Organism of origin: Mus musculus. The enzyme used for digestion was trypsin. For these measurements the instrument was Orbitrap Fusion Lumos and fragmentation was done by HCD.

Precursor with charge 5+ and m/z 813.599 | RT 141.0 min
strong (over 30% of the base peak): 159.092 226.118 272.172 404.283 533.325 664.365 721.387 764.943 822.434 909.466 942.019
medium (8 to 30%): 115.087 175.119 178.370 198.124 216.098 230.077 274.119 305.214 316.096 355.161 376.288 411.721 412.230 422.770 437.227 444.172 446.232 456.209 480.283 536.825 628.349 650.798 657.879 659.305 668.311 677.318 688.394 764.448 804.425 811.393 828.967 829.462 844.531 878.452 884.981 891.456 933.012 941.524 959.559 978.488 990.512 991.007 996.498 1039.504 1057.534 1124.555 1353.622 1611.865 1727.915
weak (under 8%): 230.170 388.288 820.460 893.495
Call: (+304.21)-VEMGTSSQNDVDMSWIPQETLNQINK(+304.21)AS(+79.97)PR
Confidence: 0.99
Modifications: a TMTpro tag on the N-terminus, a TMTpro tag on K26 and phosphorylation on S28 | Chemical formula: C157[13C]14H278N43[15N]4O60PS2 | Calculated mass: 4062.9677 Da | Explained intensity: 63% | Bonds covered: 12 of 29 | From protein: Translocon-associated protein subunit alpha (Ssr1, Q9CY50) | Position in protein: 241-270 | Taxon: Mus musculus
Ion assignments: 159.092 -> imm W | 175.119 -> y1 | 198.124 -> int(PQ-CO) | 216.098 -> int(SQ) | 226.118 -> int(PQ) | 230.077 -> int(ND) | 272.172 -> y2 | 274.119 -> int(SW) | 305.214 -> tag ion | 355.161 -> int(PQE) | 376.288 -> a1 | 404.283 -> b1 | 412.230 -> y4-H3PO4 | 422.770 -> y5-H3PO4++ | 444.172 -> int(NDVD) | 456.209 -> int(PQET) | 533.325 -> b2 | 664.365 -> b3 | 721.387 -> b4 | 764.448 -> y11-H3PO4++ | 804.425 -> b5-H2O | 822.434 -> b5 | 828.967 -> y12-H3PO4++ | 844.531 -> y5-H3PO4 | 891.456 -> b6-H2O | 909.466 -> b6 | 941.524 -> y14-H3PO4++ | 978.488 -> b7-H2O | 990.512 -> y14++ | 996.498 -> b7 | 1124.555 -> b8 | 1353.622 -> b10